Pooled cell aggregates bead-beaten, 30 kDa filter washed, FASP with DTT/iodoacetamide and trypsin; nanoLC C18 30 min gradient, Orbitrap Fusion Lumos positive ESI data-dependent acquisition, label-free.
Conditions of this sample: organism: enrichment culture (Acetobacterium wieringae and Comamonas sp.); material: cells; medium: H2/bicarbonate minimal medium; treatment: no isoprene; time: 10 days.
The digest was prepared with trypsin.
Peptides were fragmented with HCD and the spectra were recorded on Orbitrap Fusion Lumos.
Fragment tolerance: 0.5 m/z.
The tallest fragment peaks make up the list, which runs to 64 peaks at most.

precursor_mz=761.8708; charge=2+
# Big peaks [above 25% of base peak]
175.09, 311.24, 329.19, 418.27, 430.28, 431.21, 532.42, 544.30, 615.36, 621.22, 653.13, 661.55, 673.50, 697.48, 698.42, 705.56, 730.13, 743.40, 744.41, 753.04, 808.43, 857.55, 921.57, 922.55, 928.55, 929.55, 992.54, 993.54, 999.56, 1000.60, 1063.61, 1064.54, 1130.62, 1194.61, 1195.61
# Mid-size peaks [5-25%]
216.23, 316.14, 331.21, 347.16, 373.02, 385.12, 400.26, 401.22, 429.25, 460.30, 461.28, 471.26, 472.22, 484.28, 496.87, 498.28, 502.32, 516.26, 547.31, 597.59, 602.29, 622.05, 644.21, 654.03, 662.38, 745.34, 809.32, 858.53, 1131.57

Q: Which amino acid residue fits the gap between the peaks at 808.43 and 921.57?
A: The residue matching the gap of 113.14 is leucine or isoleucine (L/I), residue mass 113.08.

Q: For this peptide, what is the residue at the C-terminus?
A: Arginine, i.e. R.

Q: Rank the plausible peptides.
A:
* LSQMAAIM(ox)NEKDR [very strong]

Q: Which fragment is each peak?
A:
175.09 y1
311.24 b3-H2O
329.19 b3
400.26 y3-H2O
418.27 y3
460.30 b4
496.87 y8++
532.42 y9++
547.31 y4
602.29 b6
697.48 b7-H2O
698.42 b7-H2O M+1
705.56 y12++
753.04 p-H2O++
808.43 y6
809.32 y6 M+1
921.57 y7
922.55 y7 M+1
992.54 y8
993.54 y8 M+1
1063.61 y9
1064.54 y9 M+1
1194.61 y10
1195.61 y10 M+1

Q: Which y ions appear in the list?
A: y1, y3, y4, y6, y7, y8, y9, y10 and y12.